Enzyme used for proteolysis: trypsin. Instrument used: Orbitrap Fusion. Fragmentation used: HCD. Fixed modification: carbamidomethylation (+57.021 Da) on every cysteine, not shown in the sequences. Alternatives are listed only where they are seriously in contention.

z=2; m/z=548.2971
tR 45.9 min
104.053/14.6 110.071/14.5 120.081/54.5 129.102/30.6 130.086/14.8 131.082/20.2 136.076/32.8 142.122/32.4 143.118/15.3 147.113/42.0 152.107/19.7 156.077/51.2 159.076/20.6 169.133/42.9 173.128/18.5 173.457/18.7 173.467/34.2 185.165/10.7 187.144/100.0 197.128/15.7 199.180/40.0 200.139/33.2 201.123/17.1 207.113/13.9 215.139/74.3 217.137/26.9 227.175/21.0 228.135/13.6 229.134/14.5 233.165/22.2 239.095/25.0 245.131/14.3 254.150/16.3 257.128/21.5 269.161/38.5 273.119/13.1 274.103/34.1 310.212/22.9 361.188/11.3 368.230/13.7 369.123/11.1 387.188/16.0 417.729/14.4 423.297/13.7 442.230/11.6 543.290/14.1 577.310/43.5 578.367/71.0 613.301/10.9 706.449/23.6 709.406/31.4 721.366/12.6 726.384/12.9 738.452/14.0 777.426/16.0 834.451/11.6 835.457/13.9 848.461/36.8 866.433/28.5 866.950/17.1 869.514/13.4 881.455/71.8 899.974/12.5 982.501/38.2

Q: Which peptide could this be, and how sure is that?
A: LTGDMPLVLH
Certainty: confident, 99%
Could also be: -

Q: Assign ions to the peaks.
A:
a2	187.144
b2	215.139
y8	881.455
y5	578.367
y1	156.077
y2	269.161
y9	982.501
int. TGD	274.103
y6	709.406
int. PLV	310.212
b3-H2O	254.150
b4	387.188
b2-H2O	197.128
immonium M	104.053
immonium H	110.071
int. PLVL	423.297
y3	368.230

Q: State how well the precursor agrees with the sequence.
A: The computed m/z is 548.2970; the error is therefore +0.2 ppm.

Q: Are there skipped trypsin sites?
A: No, none.

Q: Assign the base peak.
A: It is a2 at m/z 187.144: the first 2 residues (LT), charge 1+, minus CO.

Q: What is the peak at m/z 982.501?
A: Identity of m/z 982.501: y9 - the last 9 residues (TGDMPLVLH), charge 1+.